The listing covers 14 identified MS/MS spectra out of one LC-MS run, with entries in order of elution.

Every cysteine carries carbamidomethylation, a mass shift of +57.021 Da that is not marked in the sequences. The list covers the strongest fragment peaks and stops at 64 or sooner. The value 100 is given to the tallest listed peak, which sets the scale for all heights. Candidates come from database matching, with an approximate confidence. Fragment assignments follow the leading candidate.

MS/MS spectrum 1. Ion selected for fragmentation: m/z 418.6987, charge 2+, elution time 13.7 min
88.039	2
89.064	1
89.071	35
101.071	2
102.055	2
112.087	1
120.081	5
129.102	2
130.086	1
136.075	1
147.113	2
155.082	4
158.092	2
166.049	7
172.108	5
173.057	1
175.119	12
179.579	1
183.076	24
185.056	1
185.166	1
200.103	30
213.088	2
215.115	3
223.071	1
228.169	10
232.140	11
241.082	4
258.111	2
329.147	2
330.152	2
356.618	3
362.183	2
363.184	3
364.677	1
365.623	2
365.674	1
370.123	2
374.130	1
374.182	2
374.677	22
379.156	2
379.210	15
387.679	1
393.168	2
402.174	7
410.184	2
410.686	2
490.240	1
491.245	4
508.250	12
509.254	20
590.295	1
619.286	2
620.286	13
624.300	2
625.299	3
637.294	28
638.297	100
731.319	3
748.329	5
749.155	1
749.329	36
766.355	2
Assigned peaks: {"y1 +R": 175.119, "y2 +G": 232.140, "y3 +F": 379.210, "y4 +E": 508.250, "y5 +E": 637.294, "b2 +AQ": 200.103, "b3 +E": 329.147, "y1-NH3": 158.092, "y2-NH3": 215.115, "y3-NH3": 362.183, "y4-H2O": 490.240, "y5-H2O": 619.286, "y6-NH3": 748.329, "b2-NH3": 183.076, "a2": 172.108, "parent-NH3²⁺": 410.184, "Imm-Q": 101.071, "Imm-E": 102.055, "Imm-R-NH3": 112.087, "Imm-F": 120.081}
Possible peptides:
1. AQEEFGR - secure, 99%
Modified residues: none
Monoisotopic mass: 835.3824 Da

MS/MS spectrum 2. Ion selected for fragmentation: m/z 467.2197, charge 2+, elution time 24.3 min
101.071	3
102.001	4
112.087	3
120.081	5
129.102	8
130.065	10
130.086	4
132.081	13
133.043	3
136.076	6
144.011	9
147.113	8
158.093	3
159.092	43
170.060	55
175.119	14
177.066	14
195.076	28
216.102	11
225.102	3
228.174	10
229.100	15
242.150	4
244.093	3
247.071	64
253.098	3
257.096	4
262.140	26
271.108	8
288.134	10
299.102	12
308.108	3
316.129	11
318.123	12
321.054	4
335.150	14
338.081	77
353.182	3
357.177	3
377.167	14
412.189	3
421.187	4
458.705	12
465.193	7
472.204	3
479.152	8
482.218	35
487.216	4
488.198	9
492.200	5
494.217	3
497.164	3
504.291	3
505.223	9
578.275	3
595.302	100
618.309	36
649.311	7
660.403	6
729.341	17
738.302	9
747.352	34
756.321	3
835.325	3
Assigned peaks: {"y1 +K": 147.113, "y2 +D": 262.140, "y3 +D": 377.167, "y4 +Q": 505.223, "y5 +L": 618.309, "y6 +E": 747.352, "b2 +WE": 316.129, "y1-H2O": 129.102, "y1-NH3": 130.086, "y4-H2O": 487.216, "y4-NH3": 488.198, "y6-H2O": 729.341, "a2": 288.134, "parent-NH3²⁺": 458.705, "LQD internal": 357.177, "LQDD internal": 472.204, "Imm-Q": 101.071, "Imm-W": 159.092}
Possible peptides:
1. WELQDDK - secure, 99%
Modified residues: none
Monoisotopic mass: 932.4240 Da

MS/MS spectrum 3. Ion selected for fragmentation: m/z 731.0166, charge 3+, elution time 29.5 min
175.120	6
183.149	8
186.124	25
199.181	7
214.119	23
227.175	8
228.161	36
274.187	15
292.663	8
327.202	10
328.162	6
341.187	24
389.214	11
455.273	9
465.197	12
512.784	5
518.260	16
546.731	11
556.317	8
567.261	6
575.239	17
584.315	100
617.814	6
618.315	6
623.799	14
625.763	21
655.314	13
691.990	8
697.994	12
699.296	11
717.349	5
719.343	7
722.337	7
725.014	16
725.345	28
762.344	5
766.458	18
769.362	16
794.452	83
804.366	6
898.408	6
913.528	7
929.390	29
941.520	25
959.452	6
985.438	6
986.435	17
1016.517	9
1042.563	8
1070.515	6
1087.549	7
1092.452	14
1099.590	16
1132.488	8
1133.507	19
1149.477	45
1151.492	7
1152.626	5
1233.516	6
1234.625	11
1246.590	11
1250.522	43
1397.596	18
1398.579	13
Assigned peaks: {"y2 +RV": 274.187, "y3 +D": 389.214, "y4 +E": 518.260, "y5 +H": 655.314, "y5²⁺": 328.162, "y6 +N": 769.362, "y7 +C": 929.390, "y7²⁺": 465.197, "y8 +Y": 1092.452, "y8²⁺": 546.731, "y9 +G": 1149.477, "y9²⁺": 575.239, "y10 +T": 1250.522, "y10²⁺": 625.763, "y11 +F": 1397.596, "y11²⁺": 699.296, "y13²⁺ +PL": 804.366, "b5": 455.273, "b6 +E": 584.315, "b6²⁺": 292.663, "b7²⁺ +P": 341.187, "b8 +L": 794.452, "b9 +F": 941.520, "b10 +T": 1042.563, "b11 +G": 1099.590, "b10-H2O²⁺": 512.784, "a6": 556.317, "a8": 766.458, "a9": 913.528, "parent-H2O³⁺": 725.014, "parent-NH3³⁺": 725.345}
Possible peptides:
1. RGVAAEPLFTGYCNHEDRV - secure, 99%
Modified residues: only the fixed ones
Monoisotopic mass: 2190.0276 Da

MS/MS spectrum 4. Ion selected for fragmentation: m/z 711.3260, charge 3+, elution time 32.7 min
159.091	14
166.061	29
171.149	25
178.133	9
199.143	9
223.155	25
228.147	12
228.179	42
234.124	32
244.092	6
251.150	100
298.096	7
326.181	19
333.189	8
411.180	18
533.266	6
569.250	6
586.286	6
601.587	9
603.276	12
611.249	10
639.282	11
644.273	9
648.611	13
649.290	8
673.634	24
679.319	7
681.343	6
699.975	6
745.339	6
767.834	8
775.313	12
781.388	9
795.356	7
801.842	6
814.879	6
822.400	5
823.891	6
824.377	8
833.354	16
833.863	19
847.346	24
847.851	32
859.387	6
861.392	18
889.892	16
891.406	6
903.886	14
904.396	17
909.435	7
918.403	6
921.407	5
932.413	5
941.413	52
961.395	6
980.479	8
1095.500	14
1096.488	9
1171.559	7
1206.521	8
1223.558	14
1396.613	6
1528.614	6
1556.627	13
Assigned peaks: {"y3 +HLG": 326.181, "y6 +TGC": 644.273, "y7 +M": 775.313, "y8 +W": 961.395, "y15²⁺": 861.392, "y16²⁺ +C": 941.413, "b2 +LH": 251.150, "b3 +C": 411.180, "b10": 1171.559, "b10²⁺": 586.286, "b11²⁺ +W": 679.319, "b13²⁺ +MT": 795.356, "b14²⁺ +G": 823.891, "b15²⁺ +C": 903.886, "y16-H2O²⁺": 932.413, "b14-H2O²⁺": 814.879, "a2": 223.155, "Imm-W": 159.091}
Possible peptides:
1. LHCSGRPLSYWMTGCHLG - probable, 90%
Modified residues: only the fixed ones
Monoisotopic mass: 2130.9550 Da
Apparently also in the isolation window: VVQDAQTFAEWK (2+, m/z 711.36): b2 199.143, y2 333.189, y4 533.266, y6 781.388, y7 909.435, y8 980.479, y9 1095.500, y10 1223.558

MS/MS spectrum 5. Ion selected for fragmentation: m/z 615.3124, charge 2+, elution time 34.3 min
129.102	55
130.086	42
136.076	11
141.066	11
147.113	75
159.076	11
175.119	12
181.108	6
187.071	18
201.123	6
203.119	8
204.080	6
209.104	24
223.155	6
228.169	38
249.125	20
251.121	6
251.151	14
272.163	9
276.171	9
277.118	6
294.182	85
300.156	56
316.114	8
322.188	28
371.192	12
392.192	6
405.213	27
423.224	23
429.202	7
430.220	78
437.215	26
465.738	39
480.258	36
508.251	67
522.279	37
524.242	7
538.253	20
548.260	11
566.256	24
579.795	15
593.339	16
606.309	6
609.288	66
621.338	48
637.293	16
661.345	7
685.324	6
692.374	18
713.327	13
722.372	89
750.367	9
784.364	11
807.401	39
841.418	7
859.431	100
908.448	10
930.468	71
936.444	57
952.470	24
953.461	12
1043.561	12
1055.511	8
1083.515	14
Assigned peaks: {"y1 +K": 147.113, "y2 +F": 294.182, "y3 +E": 423.224, "y4 +D": 538.253, "y5 +A": 609.288, "y6 +L": 722.372, "y7 +H": 859.431, "y7²⁺": 430.220, "y8 +A": 930.468, "y8²⁺": 465.738, "y9 +I": 1043.561, "y9²⁺": 522.279, "y10²⁺ +D": 579.795, "b2 +AD": 187.071, "b3 +I": 300.156, "b4 +A": 371.192, "b5 +H": 508.251, "b6 +L": 621.338, "b7 +A": 692.374, "b8 +D": 807.401, "b9 +E": 936.444, "b10 +F": 1083.515, "y1-H2O": 129.102, "y1-NH3": 130.086, "y2-H2O": 276.171, "y3-H2O": 405.213, "y7-H2O": 841.418, "a2": 159.076, "a3": 272.163, "a5": 480.258, "a6": 593.339, "a9": 908.448, "a10": 1055.511, "parent-H2O²⁺": 606.309, "AH-CO internal": 181.108, "AH internal": 209.104, "HL-CO internal": 223.155, "EF-CO internal": 249.125, "HL internal": 251.151, "EF internal": 277.118, "ADE internal": 316.114, "IAH internal": 322.188, "LADE internal": 429.202, "DIAH internal": 437.215}
Possible peptides:
1. ADIAHLADEFK - secure, 99%
Modified residues: none
Monoisotopic mass: 1228.6088 Da

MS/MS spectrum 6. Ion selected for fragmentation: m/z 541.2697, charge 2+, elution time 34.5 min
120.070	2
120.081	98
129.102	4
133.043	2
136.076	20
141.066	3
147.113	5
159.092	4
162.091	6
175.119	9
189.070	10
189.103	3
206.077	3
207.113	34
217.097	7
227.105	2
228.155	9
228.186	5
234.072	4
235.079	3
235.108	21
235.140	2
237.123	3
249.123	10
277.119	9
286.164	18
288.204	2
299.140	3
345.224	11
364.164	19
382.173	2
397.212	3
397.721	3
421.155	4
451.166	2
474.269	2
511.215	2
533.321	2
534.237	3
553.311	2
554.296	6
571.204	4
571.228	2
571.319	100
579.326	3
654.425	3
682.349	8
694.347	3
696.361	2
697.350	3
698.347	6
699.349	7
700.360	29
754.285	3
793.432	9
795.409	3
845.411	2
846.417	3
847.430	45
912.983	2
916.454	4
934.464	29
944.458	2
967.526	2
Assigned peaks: {"y1 +R": 175.119, "y2 +I": 288.204, "y3 +G": 345.224, "y4 +E": 474.269, "y5 +P": 571.319, "y5²⁺": 286.164, "y6 +E": 700.360, "y7 +F": 847.430, "y8 +S": 934.464, "b2 +FS": 235.108, "b3 +F": 382.173, "b4 +E": 511.215, "y5-H2O": 553.311, "y5-NH3": 554.296, "y6-H2O": 682.349, "y8-H2O": 916.454, "b2-H2O": 217.097, "b3-H2O": 364.164, "a2": 207.113, "EP internal": 227.105, "FE-CO internal": 249.123, "FE internal": 277.119, "Imm-F": 120.081}
Possible peptides:
1. FSFEPEGIR - secure, 99%
Modified residues: none
Monoisotopic mass: 1080.5240 Da

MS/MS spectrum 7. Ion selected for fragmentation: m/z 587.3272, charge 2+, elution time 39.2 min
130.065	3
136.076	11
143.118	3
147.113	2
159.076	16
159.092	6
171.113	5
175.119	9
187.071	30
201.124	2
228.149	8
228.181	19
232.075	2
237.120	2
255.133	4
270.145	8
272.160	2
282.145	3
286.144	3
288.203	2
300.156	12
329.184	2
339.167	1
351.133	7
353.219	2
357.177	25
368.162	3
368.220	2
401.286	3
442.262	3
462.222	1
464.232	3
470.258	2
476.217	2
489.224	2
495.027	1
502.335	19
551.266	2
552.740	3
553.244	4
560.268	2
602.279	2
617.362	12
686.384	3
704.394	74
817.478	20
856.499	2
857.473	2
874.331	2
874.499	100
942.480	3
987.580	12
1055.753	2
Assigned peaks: {"y1 +R": 175.119, "y2 +I": 288.203, "y3 +L": 401.286, "y4 +T": 502.335, "y5 +D": 617.362, "y6 +S": 704.394, "y7 +I": 817.478, "y8 +G": 874.499, "y9 +L": 987.580, "b2 +DA": 187.071, "b3 +L": 300.156, "b4 +G": 357.177, "b5 +I": 470.258, "y6-H2O": 686.384, "y8-NH3": 857.473, "b3-H2O": 282.145, "b4-H2O": 339.167, "a2": 159.076, "a3": 272.160, "a4": 329.184, "LG-CO internal": 143.118, "LG internal": 171.113, "IS internal": 201.124}
Possible peptides:
1. DALGISDTLIR - secure, 99%
Modified residues: none
Monoisotopic mass: 1172.6401 Da

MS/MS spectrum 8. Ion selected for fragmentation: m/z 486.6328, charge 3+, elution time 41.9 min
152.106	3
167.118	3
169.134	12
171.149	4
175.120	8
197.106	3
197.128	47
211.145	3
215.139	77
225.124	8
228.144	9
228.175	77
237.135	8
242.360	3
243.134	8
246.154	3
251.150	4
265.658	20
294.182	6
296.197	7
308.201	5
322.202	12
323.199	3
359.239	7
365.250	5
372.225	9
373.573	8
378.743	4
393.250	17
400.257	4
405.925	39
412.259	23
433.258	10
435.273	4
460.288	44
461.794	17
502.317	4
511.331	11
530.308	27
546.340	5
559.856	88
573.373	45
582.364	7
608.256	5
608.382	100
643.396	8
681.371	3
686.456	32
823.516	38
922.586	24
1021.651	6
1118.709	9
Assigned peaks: {"y1 +R": 175.120, "y2 +A": 246.154, "y3 +L": 359.239, "y4 +T": 460.288, "y5 +L": 573.373, "y6 +L": 686.456, "y7 +H": 823.516, "y7²⁺": 412.259, "y8 +V": 922.586, "y8²⁺": 461.794, "y9 +V": 1021.651, "y9²⁺": 511.331, "y10 +P": 1118.709, "y10²⁺": 559.856, "y10³⁺": 373.573, "y11²⁺ +P": 608.382, "y11³⁺": 405.925, "b2 +EL": 243.134, "y2-H2O": 228.144, "b2-H2O": 225.124, "a2": 215.139, "PV-CO internal": 169.134, "PV internal": 197.128, "LP internal": 211.145, "VH internal": 237.135, "HL internal": 251.150, "PPV internal": 294.182, "PVV internal": 296.197, "PPVV internal": 393.250, "PVVH internal": 433.258, "PPVVH internal": 530.308, "PVVHL internal": 546.340, "PPVVHL internal": 643.396}
Possible peptides:
1. ELPPVVHLLTLAR - secure, 99%
Modified residues: none
Monoisotopic mass: 1456.8766 Da

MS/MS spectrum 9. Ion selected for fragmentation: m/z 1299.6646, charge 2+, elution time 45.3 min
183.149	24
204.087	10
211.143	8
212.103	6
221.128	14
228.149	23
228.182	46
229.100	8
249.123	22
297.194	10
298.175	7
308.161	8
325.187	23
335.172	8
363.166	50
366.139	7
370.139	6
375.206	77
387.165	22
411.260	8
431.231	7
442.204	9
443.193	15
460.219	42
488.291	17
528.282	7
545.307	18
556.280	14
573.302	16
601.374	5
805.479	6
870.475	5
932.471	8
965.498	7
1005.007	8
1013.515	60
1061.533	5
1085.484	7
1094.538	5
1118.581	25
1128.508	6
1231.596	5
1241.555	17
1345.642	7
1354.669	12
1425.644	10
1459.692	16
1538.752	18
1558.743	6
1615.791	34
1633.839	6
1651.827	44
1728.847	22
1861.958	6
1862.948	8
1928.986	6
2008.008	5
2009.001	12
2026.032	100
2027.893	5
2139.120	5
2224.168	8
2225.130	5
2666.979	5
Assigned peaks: {"y3 +PMK": 375.206, "y4 +L": 488.291, "y5 +L": 601.374, "y8 +CGF": 965.498, "y9 +E": 1094.538, "y10 +H": 1231.596, "y11 +N": 1345.642, "y12 +N": 1459.692, "y13 +V": 1558.743, "y14 +G": 1615.791, "y15 +I": 1728.847, "y17 +SI": 1928.986, "y18 +P": 2026.032, "y18²⁺": 1013.515, "y19 +I": 2139.120, "y20²⁺ +P": 1118.581, "b2 +TF": 249.123, "b3 +N": 363.166, "b4 +P": 460.219, "b5 +I": 573.302, "b8 +PSI": 870.475, "b15": 1633.839, "y18-H2O": 2008.008, "y18-NH3": 2009.001, "y18-NH3²⁺": 1005.007, "y19-NH3²⁺": 1061.533, "b4-H2O": 442.204, "b4-NH3": 443.193, "b5-NH3": 556.280, "a2": 221.128, "a3": 335.172, "a5": 545.307, "PI-CO internal": 183.149, "PI internal": 211.143, "NP internal": 212.103, "PM internal": 229.100, "IPS internal": 298.175, "NPI internal": 325.187, "IPSI internal": 411.260}
Possible peptides:
1. TFNPIPSIIGVNNHECGFLLPMK - secure, 99%
Modified residues: only the fixed ones
Monoisotopic mass: 2597.3134 Da

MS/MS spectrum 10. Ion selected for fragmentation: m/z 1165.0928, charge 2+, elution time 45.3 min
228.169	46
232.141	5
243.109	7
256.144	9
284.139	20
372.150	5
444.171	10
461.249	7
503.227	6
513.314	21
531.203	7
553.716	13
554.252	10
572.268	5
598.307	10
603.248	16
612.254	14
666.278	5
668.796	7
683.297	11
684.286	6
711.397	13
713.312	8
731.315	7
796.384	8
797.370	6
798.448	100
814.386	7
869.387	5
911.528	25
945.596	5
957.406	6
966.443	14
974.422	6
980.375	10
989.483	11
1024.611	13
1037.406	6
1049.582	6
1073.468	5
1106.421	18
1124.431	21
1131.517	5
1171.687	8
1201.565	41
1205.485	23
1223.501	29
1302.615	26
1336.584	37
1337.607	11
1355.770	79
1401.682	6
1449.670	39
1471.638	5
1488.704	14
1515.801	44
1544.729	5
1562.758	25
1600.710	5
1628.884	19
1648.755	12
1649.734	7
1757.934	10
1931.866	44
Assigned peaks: {"y2 +GR": 232.141, "y5 +PAL": 513.314, "y8 +PST": 798.448, "y9 +L": 911.528, "y10 +L": 1024.611, "y11 +F": 1171.687, "y13 +PS": 1355.770, "y14 +C": 1515.801, "y15 +L": 1628.884, "y16 +E": 1757.934, "b5": 572.268, "b8 +ELC": 974.422, "b5-H2O": 554.252, "b6-H2O": 683.297, "b6-NH3": 684.286, "b7-H2O": 796.384, "b7-NH3": 797.370, "b8-NH3": 957.406, "NQE internal": 372.150}
Possible peptides:
1. ESLNQELCPSFLLPSTPALGR - secure, 99%
Modified residues: only the fixed ones
Monoisotopic mass: 2328.1784 Da
Apparently also in the isolation window: TYHTCTTDGSVLLIPWCSVTPDYDLHGAWK (3+, m/z 1165.21): y4 461.249, b4 503.227, y5 598.307, y6 711.397, b8 980.375, y8 989.483, b9 1037.406, b10 1124.431, y10 1201.565, b11 1223.501, y11 1302.615, b12 1336.584, y12 1401.682, b13 1449.670, y13 1488.704, b14 1562.758, y16 1931.866

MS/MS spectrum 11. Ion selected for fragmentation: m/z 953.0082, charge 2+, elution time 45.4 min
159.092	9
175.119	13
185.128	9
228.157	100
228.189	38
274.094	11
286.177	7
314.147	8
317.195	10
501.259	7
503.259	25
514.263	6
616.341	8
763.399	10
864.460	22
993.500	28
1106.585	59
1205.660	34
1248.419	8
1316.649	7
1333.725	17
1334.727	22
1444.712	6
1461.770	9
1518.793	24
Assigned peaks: {"y1 +R": 175.119, "y3 +AA": 317.195, "y5 +GE": 503.259, "y6 +I": 616.341, "y7 +F": 763.399, "y8 +T": 864.460, "y9 +E": 993.500, "y10 +L": 1106.585, "y11 +V": 1205.660, "y12 +Q": 1333.725, "y13 +Q": 1461.770, "y14 +G": 1518.793, "b2 +LA": 185.128, "b3 +T": 286.177, "GQQ internal": 314.147, "y12 13C": 1334.727}
Possible peptides:
1. LATTGQQVLETFIGEAAR - secure, 99%
Modified residues: none
Monoisotopic mass: 1904.0003 Da

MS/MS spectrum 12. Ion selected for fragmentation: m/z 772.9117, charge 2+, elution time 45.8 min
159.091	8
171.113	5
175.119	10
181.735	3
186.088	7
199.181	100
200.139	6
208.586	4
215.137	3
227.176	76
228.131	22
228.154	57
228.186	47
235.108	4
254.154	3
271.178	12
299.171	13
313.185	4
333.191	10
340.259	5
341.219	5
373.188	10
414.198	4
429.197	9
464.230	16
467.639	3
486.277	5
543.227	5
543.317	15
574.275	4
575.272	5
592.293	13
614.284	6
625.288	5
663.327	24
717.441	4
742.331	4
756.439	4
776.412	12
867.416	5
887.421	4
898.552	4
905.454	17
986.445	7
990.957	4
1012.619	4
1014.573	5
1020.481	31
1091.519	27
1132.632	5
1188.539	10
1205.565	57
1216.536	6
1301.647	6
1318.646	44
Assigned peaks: {"y2 +WK": 333.191, "y3 +M": 464.230, "y4 +Q": 592.293, "y5 +A": 663.327, "y6 +L": 776.412, "y7 +E": 905.454, "y8 +D": 1020.481, "y9 +A": 1091.519, "y10 +N": 1205.565, "y11 +I": 1318.646, "b2 +LI": 227.176, "b3 +I": 340.259, "y10-NH3": 1188.539, "a2": 199.181, "NA internal": 186.088, "INA internal": 299.171, "LAQ internal": 313.185, "IIN internal": 341.219, "INAD internal": 414.198, "ADEL internal": 429.197, "Imm-W": 159.091}
Possible peptides:
1. LIINADELAQMWK - secure, 99%
Modified residues: none
Monoisotopic mass: 1543.8069 Da

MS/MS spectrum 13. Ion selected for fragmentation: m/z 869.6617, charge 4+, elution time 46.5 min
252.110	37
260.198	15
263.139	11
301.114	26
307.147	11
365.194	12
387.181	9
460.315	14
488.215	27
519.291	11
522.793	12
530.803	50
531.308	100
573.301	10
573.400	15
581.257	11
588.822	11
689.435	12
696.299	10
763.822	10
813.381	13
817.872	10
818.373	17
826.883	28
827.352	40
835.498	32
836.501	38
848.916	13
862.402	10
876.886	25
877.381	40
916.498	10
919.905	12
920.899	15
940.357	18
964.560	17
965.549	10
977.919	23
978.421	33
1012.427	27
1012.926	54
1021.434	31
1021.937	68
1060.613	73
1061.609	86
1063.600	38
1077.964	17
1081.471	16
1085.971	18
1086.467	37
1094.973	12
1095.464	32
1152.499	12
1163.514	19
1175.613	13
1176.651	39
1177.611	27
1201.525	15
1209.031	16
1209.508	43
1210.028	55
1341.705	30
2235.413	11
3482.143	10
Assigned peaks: {"y2 +LK": 260.198, "y4 +SL": 460.315, "y5 +L": 573.400, "y7 +FD": 835.498, "y9 +PQ": 1060.613, "y9²⁺": 530.803, "b2 +HN": 252.110, "b3 +L": 365.194, "b6 +SED": 696.299, "b8 +ED": 940.357, "b16²⁺": 919.905, "b18-NH3²⁺": 1012.427, "b19-NH3²⁺": 1085.971, "DPQF internal": 488.215, "b18-NH3²⁺ 13C": 1012.926, "y9 13C": 1061.609, "b19-NH3²⁺ 13C": 1086.467}
Possible peptides:
1. HNLSEDEDTAQFHQVSDSFLDPQFDLSLLK - probable, 90%
Modified residues: none
Monoisotopic mass: 3474.6216 Da

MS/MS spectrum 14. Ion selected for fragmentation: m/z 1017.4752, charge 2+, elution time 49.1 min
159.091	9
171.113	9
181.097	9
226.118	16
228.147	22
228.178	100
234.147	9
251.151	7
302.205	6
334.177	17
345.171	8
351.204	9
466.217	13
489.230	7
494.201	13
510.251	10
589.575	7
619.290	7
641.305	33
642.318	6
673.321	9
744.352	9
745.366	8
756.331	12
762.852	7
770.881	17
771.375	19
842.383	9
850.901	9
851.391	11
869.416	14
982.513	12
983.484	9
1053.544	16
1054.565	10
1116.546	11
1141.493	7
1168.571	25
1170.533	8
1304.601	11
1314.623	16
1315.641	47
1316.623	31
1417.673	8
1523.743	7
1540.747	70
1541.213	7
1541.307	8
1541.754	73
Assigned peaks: {"y5": 641.305, "y6 +D": 756.331, "y7 +L": 869.416, "y8 +L": 982.513, "y9 +A": 1053.544, "y10 +D": 1168.571, "y11 +F": 1315.641, "y13 +PQ": 1540.747, "y13²⁺": 770.881, "y14²⁺ +C": 850.901, "b2 +IG": 171.113, "b3 +Y": 334.177, "b4 +C": 494.201, "y2-H2O": 228.147, "y13-NH3": 1523.743, "y14-NH3²⁺": 842.383, "a4": 466.217, "y13 13C": 1541.754}
Possible peptides:
1. IGYCPQFDALLDYMTAR - secure, 99%
Modified residues: only the fixed ones
Monoisotopic mass: 2032.9387 Da

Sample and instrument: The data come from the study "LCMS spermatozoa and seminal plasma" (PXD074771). The sample is from Equus caballus. Recorded for this sample: material: spermatozoa (semen pellet). Protease for the digest: trypsin. Acquisition: HCD on Q Exactive HF.